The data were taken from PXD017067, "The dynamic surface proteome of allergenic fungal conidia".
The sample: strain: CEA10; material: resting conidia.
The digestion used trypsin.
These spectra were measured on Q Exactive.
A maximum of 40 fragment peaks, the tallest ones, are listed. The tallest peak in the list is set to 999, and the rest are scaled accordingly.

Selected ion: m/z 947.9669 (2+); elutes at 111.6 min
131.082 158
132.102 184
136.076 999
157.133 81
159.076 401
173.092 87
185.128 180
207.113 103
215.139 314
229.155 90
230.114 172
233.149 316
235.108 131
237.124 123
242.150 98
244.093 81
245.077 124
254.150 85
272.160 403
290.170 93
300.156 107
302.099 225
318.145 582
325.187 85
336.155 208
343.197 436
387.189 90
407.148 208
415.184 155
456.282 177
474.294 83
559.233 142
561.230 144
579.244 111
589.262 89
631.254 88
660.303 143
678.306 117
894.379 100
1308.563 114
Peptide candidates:
1. ATYAGDVTDIDEGILAGTL: almost certain, 99%
Modifications: none
Molecular formula: C82H131N19O32
Theoretical neutral mass: 1893.9208 Da
Precursor error: -0.8 ppm
Matched intensity: 87%
Cleavages seen: 10 of 18
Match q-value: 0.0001
Termini: one end was not made by the enzyme
Matched peaks: 131.08 int GT-CO | 132.10 y1 | 136.08 Y immonium | 157.13 int LA-CO | 159.08 int GT | 173.09 b2 | 185.13 int LA | 207.11 int YA-CO | 215.14 y2-H2O | 230.11 int AGT | 233.15 y2 | 235.11 int YA | 242.15 int LAG | 244.09 int AGD | 245.08 int DE | 272.16 y3-H2O | 290.17 y3 | 300.16 int EGI | 302.10 int DEG | 318.15 b3-H2O | 336.16 b3 | 343.20 y4-H2O | 415.18 int IDEG | 456.28 y5-H2O | 474.29 y5 | 561.23 b6-H2O | 579.24 b6 | 660.30 b7-H2O | 678.31 b7 | 894.38 b9 | 1308.56 b13